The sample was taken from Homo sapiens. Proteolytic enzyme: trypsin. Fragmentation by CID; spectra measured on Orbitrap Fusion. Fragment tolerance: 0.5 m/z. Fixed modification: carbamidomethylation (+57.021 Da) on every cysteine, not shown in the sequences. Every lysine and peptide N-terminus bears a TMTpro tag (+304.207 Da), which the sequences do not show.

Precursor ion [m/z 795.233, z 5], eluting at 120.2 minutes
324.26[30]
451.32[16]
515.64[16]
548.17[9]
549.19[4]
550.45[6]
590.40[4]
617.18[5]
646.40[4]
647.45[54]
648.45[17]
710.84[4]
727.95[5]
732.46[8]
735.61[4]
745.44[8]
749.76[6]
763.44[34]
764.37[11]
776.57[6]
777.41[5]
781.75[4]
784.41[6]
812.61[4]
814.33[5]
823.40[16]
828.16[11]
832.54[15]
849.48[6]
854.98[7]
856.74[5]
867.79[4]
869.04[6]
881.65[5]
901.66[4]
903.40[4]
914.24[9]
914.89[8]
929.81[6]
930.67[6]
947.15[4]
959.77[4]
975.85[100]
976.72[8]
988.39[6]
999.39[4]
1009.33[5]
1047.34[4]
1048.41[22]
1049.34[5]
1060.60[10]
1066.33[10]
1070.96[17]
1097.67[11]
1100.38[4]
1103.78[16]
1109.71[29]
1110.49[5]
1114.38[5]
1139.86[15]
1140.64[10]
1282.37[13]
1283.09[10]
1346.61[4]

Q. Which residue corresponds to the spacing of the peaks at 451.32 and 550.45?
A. A difference of 99.13 is observed; it matches valine (V), residue mass 99.07.

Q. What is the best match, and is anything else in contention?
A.
1. GSVSQPSTPSPPKPTGIFQTSANSSFEPVK - confident

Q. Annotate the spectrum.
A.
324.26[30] y3²⁺
451.32[16] y1
515.64[16] unassigned
548.17[9] b3
549.19[4] b3+i
550.45[6] y2
590.40[4] unassigned
617.18[5] unassigned
646.40[4] unassigned
647.45[54] y3
648.45[17] y3+i
710.84[4] unassigned
727.95[5] unassigned
732.46[8] unassigned
735.61[4] unassigned
745.44[8] b5-H2O
749.76[6] unassigned
763.44[34] b5
764.37[11] b5+i
776.57[6] y4
777.41[5] unassigned
781.75[4] unassigned
784.41[6] unassigned
812.61[4] unassigned
814.33[5] unassigned
823.40[16] unassigned
828.16[11] unassigned
832.54[15] a6
849.48[6] unassigned
854.98[7] unassigned
856.74[5] unassigned
867.79[4] unassigned
869.04[6] unassigned
881.65[5] unassigned
901.66[4] unassigned
903.40[4] unassigned
914.24[9] y20³⁺
914.89[8] unassigned
929.81[6] unassigned
930.67[6] unassigned
947.15[4] unassigned
959.77[4] unassigned
975.85[100] y22³⁺
976.72[8] unassigned
988.39[6] unassigned
999.39[4] unassigned
1009.33[5] unassigned
1047.34[4] unassigned
1048.41[22] unassigned
1049.34[5] unassigned
1060.60[10] unassigned
1066.33[10] unassigned
1070.96[17] y25³⁺
1097.67[11] y7
1100.38[4] unassigned
1103.78[16] unassigned
1109.71[29] unassigned
1110.49[5] unassigned
1114.38[5] b17²⁺
1139.86[15] unassigned
1140.64[10] unassigned
1282.37[13] unassigned
1283.09[10] unassigned
1346.61[4] unassigned